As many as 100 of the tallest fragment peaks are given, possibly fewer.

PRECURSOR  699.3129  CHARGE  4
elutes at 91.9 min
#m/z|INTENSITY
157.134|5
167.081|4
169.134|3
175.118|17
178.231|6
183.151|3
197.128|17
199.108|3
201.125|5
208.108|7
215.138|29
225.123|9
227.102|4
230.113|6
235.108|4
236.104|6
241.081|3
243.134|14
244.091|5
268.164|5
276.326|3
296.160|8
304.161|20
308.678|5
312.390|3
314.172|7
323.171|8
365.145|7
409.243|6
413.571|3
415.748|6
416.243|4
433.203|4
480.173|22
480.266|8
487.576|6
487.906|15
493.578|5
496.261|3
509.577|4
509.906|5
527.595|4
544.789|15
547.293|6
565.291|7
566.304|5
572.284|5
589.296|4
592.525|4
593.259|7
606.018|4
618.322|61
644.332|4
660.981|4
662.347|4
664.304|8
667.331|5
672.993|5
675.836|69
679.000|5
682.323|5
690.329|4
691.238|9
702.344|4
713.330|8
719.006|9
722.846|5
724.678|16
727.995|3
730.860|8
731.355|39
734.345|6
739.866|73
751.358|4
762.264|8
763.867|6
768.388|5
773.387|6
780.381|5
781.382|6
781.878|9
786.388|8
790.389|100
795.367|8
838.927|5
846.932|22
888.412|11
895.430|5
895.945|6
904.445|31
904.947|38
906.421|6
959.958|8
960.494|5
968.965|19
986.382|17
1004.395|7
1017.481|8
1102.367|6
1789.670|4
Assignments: 175.118 [y1 +R], 304.161 [y2 +E], 433.203 [y3 +E], 415.748 [y6(2+) +LKR], 480.266 [y7(2+) +E], 544.789 [y8(2+) +E], 618.322 [y9(2+) +F], 675.836 [y10(2+) +D], 739.866 [y11(2+) +Q], 493.578 [y11(3+)], 790.389 [y12(2+) +T], 846.932 [y13(2+) +L], 904.445 [y14(2+) +D], 968.965 [y15(2+) +E], 1017.481 [y16(2+) +P], 243.134 [b2 +EL], 314.172 [b3 +A], 1102.367 [b9], 572.284 [y4-NH3], 730.860 [y11-H2O(2+)], 731.355 [y11-NH3(2+)], 781.382 [y12-H2O(2+)], 781.878 [y12-NH3(2+)], 895.430 [y14-H2O(2+)], 959.958 [y15-H2O(2+)], 225.123 [b2-H2O], 296.160 [b3-H2O], 409.243 [b4-H2O], 1004.395 [b9-H3PO4], 215.138 [a2], 199.108 [int PE-CO], 227.102 [int PE], 230.113 [int TQ], 244.091 [int QD], 904.947 [y14(2+)+i]
Assignment: ELALS[Phospho]S[Phospho]PEDLTQDFEELKREER (confidence 0.99)
Modifications: phosphorylation on S5 and phosphorylation on S6; Calculated monoisotopic mass: 2793.2147 Da; Share of listed intensity explained: 62%; Cleavages seen: 16 of 21; Protein match: Microtubule-associated protein 1A (Map1a, Q9QYR6); Protein positions: 522-543

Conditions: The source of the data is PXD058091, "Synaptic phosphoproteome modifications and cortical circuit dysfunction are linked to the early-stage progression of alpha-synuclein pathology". The biological source of the sample is Mus musculus. Sample details: strain: C57; material: sensorimotor cortex homogenate; treatment: monomeric alpha-synuclein (control); time: 3 months post-injection; extract: phosphopeptide enrichment (PolyMAC). The digesting enzyme was trypsin. The fragmentation method was HCD, and the measurements were made on Orbitrap Fusion Lumos.